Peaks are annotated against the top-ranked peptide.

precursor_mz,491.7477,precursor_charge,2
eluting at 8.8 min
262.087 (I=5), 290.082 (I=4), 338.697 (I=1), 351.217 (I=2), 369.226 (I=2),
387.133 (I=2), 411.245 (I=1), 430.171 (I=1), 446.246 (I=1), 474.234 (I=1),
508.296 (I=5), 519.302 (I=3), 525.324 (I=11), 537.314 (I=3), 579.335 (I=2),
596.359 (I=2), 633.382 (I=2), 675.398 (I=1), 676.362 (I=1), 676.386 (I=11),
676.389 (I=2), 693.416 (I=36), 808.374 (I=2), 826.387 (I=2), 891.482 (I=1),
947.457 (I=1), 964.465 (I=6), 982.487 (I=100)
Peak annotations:
525.32 → y4
596.36 → y5 +A
693.42 → y6 +P
290.08 → b2 +C[+57.0215]E
387.13 → b3 +P
808.37 → b7
411.25 → y3-NH3
508.30 → y4-NH3
579.34 → y5-NH3
676.39 → y6-NH3
338.70 → y6-NH3 2+
262.09 → a2
982.49 → prec
519.30 → internal PAPPR
Sequence: C[+57.0215]EPAPPRR
Assignment confidence: firm
Lower-ranked matches: none found
Elemental formula: C40H67N15O12S
Theoretical neutral mass: 981.4814 Da
Share of listed intensity explained: 83%
Backbone bonds with an ion: 4 of 7
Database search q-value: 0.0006
Protein's organism: Caulobacter vibrioides
Observed mass: 981.481 Da

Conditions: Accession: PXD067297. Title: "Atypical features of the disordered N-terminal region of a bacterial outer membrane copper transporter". The sample derives from Caulobacter vibrioides NA1000. The sample: strain: NA1000; medium: PYE. Proteolysis: trypsin. What were the spectra measured on? timsTOF Pro.